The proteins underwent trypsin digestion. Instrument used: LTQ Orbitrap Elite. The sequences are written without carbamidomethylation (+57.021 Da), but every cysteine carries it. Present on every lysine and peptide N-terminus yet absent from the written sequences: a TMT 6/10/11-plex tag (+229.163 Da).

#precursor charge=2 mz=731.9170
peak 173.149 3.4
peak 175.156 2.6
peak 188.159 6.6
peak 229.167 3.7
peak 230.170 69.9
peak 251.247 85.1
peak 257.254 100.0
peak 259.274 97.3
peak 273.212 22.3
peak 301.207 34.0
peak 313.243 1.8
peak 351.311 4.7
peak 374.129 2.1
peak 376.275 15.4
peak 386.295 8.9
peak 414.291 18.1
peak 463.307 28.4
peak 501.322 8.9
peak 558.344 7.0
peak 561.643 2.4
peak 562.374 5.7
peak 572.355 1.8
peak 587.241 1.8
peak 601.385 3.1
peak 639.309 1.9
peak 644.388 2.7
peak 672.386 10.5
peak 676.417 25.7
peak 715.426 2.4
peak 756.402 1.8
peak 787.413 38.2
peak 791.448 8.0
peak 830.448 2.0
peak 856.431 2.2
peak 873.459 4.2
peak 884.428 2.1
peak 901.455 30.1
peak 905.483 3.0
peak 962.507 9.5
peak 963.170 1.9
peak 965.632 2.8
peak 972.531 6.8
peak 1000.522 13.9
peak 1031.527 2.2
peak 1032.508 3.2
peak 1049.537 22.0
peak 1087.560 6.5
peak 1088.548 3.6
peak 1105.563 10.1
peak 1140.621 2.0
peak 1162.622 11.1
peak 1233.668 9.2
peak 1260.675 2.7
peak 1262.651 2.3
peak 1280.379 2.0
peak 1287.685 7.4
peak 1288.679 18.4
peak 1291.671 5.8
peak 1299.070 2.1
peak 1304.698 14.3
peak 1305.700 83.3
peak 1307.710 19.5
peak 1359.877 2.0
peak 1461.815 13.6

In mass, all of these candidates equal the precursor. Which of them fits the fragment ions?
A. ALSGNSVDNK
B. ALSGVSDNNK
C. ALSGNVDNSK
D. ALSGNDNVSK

Answer: D, ALSGNDNVSK.

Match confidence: 99%
Annotated peaks:
- 230.170: tag ion
- 273.212: a1
- 301.207: b1
- 374.129: int. SGND
- 376.275: y1
- 386.295: a2
- 414.291: b2
- 463.307: y2
- 501.322: b3
- 558.344: b4
- 562.374: y3
- 644.388: a5
- 672.386: b5
- 676.417: y4
- 787.413: b6
- 791.448: y5
- 873.459: a7
- 884.428: b7-NH3
- 901.455: b7
- 905.483: y6
- 962.507: y7
- 972.531: a8
- 1000.522: b8
- 1031.527: y8-H2O
- 1032.508: y8-NH3
- 1049.537: y8
- 1087.560: b9
- 1162.622: y9